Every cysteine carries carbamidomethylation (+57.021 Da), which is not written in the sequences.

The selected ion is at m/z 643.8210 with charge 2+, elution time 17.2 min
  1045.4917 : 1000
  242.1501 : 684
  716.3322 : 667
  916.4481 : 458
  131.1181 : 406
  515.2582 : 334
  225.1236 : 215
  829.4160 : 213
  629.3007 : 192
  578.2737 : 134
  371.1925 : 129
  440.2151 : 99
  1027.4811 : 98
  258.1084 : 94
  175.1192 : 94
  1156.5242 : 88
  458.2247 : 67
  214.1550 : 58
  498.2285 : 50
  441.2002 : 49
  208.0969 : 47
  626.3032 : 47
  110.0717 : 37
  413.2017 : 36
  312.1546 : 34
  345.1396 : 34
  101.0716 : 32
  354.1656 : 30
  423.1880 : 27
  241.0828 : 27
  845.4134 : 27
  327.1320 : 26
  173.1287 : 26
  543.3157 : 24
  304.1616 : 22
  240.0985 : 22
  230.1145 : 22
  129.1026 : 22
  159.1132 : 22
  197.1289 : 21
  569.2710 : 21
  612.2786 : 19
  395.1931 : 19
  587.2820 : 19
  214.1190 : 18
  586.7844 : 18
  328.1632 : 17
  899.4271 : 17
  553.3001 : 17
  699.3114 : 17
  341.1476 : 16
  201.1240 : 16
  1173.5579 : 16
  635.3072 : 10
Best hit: LQESISNPNER (confidence 0.99)
Mods: none
Formula: C52H87N17O21
Precursor mass error: +0.9 ppm
Bonds covered: 9 of 10
Protein match: Serine hydrolase family protein (GPY51_07310, A0A6L9JQE5)
Location: 55-65
Measured neutral mass: 1285.627 Da
Identified fragments: 101.07 is Q immonium, 173.13 is int. SI-CO, 175.12 is y1, 201.12 is int. SI, 214.16 is a2, 225.12 is b2-NH3, 230.11 is int. QE-CO, 240.10 is int. QE-H2O, 242.15 is b2, 258.11 is int. QE, 304.16 is y2, 327.13 is int. QES-H2O, 341.15 is int. PNE, 345.14 is int. QES, 354.17 is b3-NH3, 371.19 is b3, 440.22 is b4-H2O, 441.20 is b4-NH3, 458.22 is b4, 498.23 is y4-NH3, 515.26 is y4, 553.30 is b5-H2O, 578.27 is y10-H2O++, 587.28 is y10++, 612.28 is y5-NH3, 629.30 is y5, 635.31 is p-NH3++, 699.31 is y6-NH3, 716.33 is y6, 829.42 is y7, 899.43 is y8-NH3, 916.45 is y8, 1027.48 is y9-H2O, 1045.49 is y9, 1156.52 is y10-NH3, 1173.56 is y10

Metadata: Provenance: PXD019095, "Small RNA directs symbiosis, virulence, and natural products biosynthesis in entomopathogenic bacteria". Source species: Photorhabdus laumondii. Protein cleavage by trypsin. Data were collected on Q Exactive.